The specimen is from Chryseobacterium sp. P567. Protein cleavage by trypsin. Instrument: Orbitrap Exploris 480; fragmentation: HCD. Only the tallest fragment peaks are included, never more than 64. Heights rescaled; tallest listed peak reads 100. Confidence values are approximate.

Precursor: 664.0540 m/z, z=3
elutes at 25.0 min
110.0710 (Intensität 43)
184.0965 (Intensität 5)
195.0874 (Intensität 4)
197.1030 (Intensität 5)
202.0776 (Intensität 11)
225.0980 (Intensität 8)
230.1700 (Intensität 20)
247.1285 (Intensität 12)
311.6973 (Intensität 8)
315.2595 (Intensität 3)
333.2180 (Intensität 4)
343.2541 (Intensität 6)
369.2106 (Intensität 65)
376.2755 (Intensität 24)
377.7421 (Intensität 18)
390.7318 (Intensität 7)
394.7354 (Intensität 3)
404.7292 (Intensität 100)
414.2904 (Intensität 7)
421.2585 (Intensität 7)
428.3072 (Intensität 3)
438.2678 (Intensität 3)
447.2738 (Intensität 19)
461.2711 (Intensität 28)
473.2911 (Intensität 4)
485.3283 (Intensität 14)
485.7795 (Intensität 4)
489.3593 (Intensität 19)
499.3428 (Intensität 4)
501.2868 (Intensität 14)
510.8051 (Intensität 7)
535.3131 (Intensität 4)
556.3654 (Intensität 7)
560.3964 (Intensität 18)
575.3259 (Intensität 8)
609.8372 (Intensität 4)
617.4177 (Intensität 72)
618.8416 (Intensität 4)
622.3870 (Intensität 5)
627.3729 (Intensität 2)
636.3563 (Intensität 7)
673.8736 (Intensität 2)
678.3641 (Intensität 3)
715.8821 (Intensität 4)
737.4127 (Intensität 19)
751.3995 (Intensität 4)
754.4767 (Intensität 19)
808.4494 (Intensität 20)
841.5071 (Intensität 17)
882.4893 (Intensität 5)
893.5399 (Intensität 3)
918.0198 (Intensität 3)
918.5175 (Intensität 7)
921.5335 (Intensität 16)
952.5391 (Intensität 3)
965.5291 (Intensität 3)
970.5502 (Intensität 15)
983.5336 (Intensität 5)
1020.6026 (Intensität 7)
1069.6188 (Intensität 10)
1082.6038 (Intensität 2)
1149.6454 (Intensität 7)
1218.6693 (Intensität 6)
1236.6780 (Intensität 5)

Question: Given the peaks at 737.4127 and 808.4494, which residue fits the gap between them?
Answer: The gap amounts to 71.0367; the matching residue is alanine (A) at residue mass 71.0371.

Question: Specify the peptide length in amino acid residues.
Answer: 15 residues long.

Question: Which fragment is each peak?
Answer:
376.2755 y1
489.3593 y2
560.3964 y3
617.4177 y4
754.4767 y5
377.7421 y5++
841.5071 y6
421.2585 y6++
970.5502 y7
485.7795 y7++
1069.6188 y8
535.3131 y8++
627.3729 y10++
343.2541 b1
414.2904 b2
485.3283 b3
622.3870 b4
311.6973 b4++
737.4127 b5
369.2106 b5++
808.4494 b6
404.7292 b6++
921.5335 b7
461.2711 b7++
1020.6026 b8
510.8051 b8++
1149.6454 b9
575.3259 b9++
1236.6780 b10
618.8416 b10++
715.8821 b12++
751.3995 b13++
952.5391 y7-H2O
1218.6693 b10-H2O
609.8372 b10-H2O++
678.3641 b11-H2O++
315.2595 a1
893.5399 a7
195.0874 internal HG
197.1030 internal SH-CO
225.0980 internal SH
110.0710 immonium H
230.1700 tag ion

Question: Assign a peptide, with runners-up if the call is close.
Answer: [TMT6plex]-LAAHDAIVESHGALK[TMT6plex] [99%]

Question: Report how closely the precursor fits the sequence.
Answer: Referenced to the computed m/z of 664.0544, the error is -0.6 ppm.

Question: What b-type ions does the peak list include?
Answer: b1, b2, b3, b4, b5, b6, b7, b8, b9, b10, b12 and b13.

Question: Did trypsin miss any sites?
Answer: The peptide contains none.